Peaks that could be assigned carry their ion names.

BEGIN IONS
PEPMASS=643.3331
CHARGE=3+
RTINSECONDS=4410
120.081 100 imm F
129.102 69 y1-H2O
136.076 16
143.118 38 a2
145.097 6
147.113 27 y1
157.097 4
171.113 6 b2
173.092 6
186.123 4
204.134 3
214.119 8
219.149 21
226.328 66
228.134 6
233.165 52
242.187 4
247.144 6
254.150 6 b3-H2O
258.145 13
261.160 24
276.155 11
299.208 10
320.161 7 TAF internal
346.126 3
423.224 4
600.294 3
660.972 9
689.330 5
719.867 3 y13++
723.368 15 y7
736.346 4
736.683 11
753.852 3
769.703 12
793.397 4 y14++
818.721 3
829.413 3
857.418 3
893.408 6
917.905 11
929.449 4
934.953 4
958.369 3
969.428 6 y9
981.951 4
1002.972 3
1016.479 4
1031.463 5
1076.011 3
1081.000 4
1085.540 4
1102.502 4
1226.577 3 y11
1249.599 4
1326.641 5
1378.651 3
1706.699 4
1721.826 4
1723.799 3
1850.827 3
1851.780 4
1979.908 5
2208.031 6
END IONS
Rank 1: GITAFIVEKDMPGFSTSK
Assignment confidence: 0.90
Modifications: none
Formula: C87H138N20O27S
Calculated mass: 1926.9761 Da
Error: +0.7 ppm
Matched intensity: 40%
Cleavages seen: 7 of 17
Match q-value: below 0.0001
Protein's organism: Rattus norvegicus

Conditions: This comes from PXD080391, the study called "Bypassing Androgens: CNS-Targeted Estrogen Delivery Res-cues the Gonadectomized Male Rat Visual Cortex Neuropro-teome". The sample was prepared from Rattus norvegicus. Recorded for this sample: strain: Brown Norway; material: visual cortex; treatment: orchiectomy. The sample was digested using trypsin. Data acquired on Orbitrap Exploris 480.